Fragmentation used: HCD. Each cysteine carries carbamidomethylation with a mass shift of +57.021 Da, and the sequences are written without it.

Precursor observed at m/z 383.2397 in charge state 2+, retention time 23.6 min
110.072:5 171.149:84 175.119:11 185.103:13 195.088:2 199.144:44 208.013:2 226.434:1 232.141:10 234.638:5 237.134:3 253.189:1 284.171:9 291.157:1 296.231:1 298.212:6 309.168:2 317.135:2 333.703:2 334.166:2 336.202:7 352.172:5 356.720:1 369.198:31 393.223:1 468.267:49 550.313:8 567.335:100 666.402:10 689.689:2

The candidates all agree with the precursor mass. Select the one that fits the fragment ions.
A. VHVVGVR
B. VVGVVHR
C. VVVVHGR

C = VVVVHGR. Matched b and y ions per candidate: 5 for A, 6 for B and 11 for C.

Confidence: 99%
Peak identities: 110.072 imm(H) | 171.149 a2 | 175.119 y1 | 195.088 HG internal | 199.144 b2 | 232.141 y2 | 234.638 y4++ | 237.134 VH internal | 284.171 y5++ | 298.212 b3 | 333.703 y6++ | 336.202 VVH internal | 352.172 y3-NH3 | 369.198 y3 | 393.223 VVHG internal | 468.267 y4 | 550.313 y5-NH3 | 567.335 y5 | 666.402 y6